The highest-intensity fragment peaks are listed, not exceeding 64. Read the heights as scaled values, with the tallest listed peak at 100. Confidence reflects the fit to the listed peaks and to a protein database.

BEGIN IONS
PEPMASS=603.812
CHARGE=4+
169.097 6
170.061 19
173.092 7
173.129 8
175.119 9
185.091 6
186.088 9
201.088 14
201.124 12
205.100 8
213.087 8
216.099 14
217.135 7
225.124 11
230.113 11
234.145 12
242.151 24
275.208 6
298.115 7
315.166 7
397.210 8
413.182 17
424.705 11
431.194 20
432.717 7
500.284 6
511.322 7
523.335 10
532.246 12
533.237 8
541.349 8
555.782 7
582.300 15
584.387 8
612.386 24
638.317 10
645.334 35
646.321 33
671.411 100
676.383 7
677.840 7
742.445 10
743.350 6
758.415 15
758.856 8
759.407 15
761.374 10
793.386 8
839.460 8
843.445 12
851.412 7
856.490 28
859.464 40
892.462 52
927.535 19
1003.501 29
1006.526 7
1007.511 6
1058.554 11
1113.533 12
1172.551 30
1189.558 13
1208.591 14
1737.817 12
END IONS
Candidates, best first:
#1 LQESAPNRVDPFMANAPAEVKK [90%]
PTMs: none
Molecular formula: C105H170N30O33S
Monoisotopic mass: 2411.2267 Da
Explained intensity: 28%
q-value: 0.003
From protein: Translationally-controlled tumor protein homolog (tpt1, Q9DGK4)
Protein's organism: Danio rerio
Matched peaks: 225.124: b2-17; 242.151: b2; 275.208: y2; 397.210: internal PAEV; 555.782: b10^2; 582.300: internal PNRVD; 671.411: y6; 677.840: b12^2; 742.445: y7; 743.350: b13^2; 839.460: y8-17; 856.490: y8; 927.535: y9; 1058.554: y10

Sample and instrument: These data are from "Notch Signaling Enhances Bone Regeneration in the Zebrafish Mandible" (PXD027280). In terms of species, the sample is from Danio rerio. Recorded for this sample: material: regenerating mandible tissue. Peptides were generated by digestion with trypsin. MS instrument: Q Exactive HF. Fragment peaks have been charge-reduced to 1+ wherever their charge could be determined.